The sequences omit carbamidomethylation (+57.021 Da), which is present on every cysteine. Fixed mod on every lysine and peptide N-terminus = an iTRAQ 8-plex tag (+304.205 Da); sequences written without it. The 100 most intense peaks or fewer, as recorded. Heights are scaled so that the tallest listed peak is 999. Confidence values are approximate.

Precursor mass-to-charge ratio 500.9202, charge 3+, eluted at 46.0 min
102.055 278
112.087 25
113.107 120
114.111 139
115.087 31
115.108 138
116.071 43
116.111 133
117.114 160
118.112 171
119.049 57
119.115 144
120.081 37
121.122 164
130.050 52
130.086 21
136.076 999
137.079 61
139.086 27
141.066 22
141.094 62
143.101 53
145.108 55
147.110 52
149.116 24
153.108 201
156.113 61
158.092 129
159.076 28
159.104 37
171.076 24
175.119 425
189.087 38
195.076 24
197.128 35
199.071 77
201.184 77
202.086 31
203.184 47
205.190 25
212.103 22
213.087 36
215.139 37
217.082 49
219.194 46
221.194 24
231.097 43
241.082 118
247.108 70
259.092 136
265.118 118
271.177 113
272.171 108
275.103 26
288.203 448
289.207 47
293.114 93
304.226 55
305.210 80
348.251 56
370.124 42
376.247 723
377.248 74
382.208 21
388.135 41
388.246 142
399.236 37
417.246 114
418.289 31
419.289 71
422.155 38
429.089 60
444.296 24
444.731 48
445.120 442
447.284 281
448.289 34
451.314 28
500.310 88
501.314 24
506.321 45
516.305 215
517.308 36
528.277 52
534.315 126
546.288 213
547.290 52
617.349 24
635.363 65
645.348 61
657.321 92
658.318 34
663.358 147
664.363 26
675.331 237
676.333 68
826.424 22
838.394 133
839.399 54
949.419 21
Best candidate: AASEYEEEIR
Confidence in the match: high, 99%
Mods: only the fixed ones; Chemical formula: C57[13C]7H101N16[15N]O24; Calculated mass: 1499.7411 Da; Intensity explained: 76%; Bonds covered: 9 of 9; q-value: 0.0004; Source protein: Sarcolemmal membrane-associated protein (Slmap, P0C219)
Peaks accounted for: 102.055 -> imm(E) | 112.087 -> imm(R-NH3) | 113.107 -> reporter | 114.111 -> reporter | 115.108 -> reporter | 116.111 -> reporter | 117.114 -> reporter | 118.112 -> reporter | 119.115 -> reporter | 121.122 -> reporter | 136.076 -> imm(Y) | 137.079 -> imm(Y) isotope | 141.066 -> int(AS-H2O) | 158.092 -> y1-NH3 | 159.076 -> int(AS) | 175.119 -> y1 | 189.087 -> int(SE-CO) | 199.071 -> int(SE-H2O) | 217.082 -> int(SE) | 231.097 -> int(EE-CO) | 241.082 -> int(EE-H2O) | 259.092 -> int(EE) | 265.118 -> int(EY-CO) | 271.177 -> y2-NH3 | 275.103 -> int(EY-H2O) | 288.203 -> y2 | 289.207 -> y2 isotope | 293.114 -> int(EY) | 305.210 -> intact tag | 348.251 -> a1 | 370.124 -> int(EEE-H2O) | 376.247 -> b1 | 377.248 -> b1 isotope | 388.135 -> int(EEE) | 399.236 -> y3-H2O | 417.246 -> y3 | 419.289 -> a2 | 422.155 -> int(EYE) | 447.284 -> b2 | 448.289 -> b2 isotope | 506.321 -> a3 | 516.305 -> b3-H2O | 517.308 -> b3-H2O isotope | 528.277 -> y4-H2O | 534.315 -> b3 | 546.288 -> y4 | 547.290 -> y4 isotope | 635.363 -> a4 | 645.348 -> b4-H2O | 657.321 -> y5-H2O | 658.318 -> y5-H2O isotope | 663.358 -> b4 | 664.363 -> b4 isotope | 675.331 -> y5 | 676.333 -> y5 isotope | 826.424 -> b5 | 838.394 -> y6 | 839.399 -> y6 isotope | 949.419 -> y7-H2O

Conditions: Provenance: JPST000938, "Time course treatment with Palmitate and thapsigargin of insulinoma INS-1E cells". The sample was prepared from Rattus rattus. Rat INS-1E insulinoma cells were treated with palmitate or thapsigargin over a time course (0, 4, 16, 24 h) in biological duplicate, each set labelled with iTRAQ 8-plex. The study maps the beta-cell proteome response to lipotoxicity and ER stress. Experimental condition: material: INS-1E insulinoma cells; strain: INS-1E. The enzyme used for digestion was trypsin. Mass spectrometer LTQ Orbitrap Velos, fragmentation HCD.